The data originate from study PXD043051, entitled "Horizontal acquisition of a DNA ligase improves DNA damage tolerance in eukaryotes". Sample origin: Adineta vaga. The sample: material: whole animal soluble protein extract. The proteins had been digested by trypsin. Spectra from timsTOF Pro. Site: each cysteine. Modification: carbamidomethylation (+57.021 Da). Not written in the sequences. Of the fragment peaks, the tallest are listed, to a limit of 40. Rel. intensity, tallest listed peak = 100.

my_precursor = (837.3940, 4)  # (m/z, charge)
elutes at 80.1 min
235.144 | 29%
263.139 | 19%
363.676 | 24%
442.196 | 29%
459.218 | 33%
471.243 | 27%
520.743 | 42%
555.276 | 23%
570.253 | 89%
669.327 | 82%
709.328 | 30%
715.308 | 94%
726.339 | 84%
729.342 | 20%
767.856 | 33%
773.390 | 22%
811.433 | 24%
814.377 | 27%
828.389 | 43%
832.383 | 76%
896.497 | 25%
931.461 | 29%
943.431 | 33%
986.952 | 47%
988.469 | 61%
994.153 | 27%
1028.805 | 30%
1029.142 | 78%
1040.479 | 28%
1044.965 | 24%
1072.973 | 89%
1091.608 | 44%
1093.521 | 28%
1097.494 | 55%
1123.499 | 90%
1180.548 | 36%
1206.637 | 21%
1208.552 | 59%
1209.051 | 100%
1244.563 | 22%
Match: VYPAGTDQVGLTGDSPYHIMFGPDICGYSTK
Certainty: 0.90
PTMs: only the fixed ones
Molecular formula: C149H220N36O48S2
Bonds covered: 14 of 30
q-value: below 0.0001
Fragment matches: 1209.051 y(22) 2+ iso1, 715.308 y(6), 1123.499 y(20) 2+, 570.253 internal-PAGTDQ, 1072.973 y(19) 2+, 1029.142 y(29) 3+ iso1, 832.383 b(8), 988.469 b(10), 1208.552 y(22) 2+, 1097.494 y(10), 986.952 y(17) 2+, 828.389 y(7), 520.743 y(9) 2+, 943.431 y(8), 1028.805 y(29) 3+, 235.144 a(2), 931.461 b(9), 442.196 internal-PAGTD, 1040.479 y(9), 814.377 b(8)-H2O, 555.276 y(5), 1244.563 y(11), 263.139 b(2)